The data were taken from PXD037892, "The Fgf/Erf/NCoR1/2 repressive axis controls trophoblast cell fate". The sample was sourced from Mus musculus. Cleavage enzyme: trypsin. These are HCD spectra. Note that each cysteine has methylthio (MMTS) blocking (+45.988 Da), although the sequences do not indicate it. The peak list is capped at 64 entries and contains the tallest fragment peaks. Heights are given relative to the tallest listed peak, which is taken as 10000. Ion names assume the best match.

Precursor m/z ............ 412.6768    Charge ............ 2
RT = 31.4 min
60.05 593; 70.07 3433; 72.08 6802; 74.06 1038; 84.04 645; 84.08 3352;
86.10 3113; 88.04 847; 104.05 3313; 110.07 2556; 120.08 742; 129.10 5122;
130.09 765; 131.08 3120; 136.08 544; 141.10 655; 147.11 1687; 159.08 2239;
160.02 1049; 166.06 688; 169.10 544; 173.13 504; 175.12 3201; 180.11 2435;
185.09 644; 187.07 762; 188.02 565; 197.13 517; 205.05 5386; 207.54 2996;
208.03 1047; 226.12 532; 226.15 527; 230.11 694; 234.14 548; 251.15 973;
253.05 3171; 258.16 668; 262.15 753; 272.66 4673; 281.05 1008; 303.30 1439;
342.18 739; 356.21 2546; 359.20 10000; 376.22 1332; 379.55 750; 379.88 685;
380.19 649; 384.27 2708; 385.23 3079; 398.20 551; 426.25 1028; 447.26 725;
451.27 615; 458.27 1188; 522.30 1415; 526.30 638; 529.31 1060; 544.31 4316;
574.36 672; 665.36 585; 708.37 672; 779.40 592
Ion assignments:
y1 +K 147.11
y3 +TQ 376.22
y4 +A 447.26
y5 +P 544.31
y5++ 272.66
b2 +MC 281.05
y1-H2O 129.10
y1-NH3 130.09
y5-H2O 526.30
a2 253.05
internal PATQ 398.20
Imm-P 70.07
Imm-T 74.06
Imm-Q-NH3 84.04
Imm-K-NH3 84.08
Imm-M 104.05
Plausible peptides:
#1 MCPATQK - 90%
Mods: only the fixed ones; Calculated mass: 823.3391 Da; Precursor mass error: -0.0 ppm; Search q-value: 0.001; Neutral mass: 823.339 Da; Residues the ladder does not order: M1-C2, T5-Q6
Likely co-fragmented peptide: KPAPGAADAVPSR [z=3] - y1 175.12, b2 226.15, y2 262.15, y3 359.20, b5 451.27, y4 458.27, b6 522.30, y5 529.31, b8 708.37, b9 779.40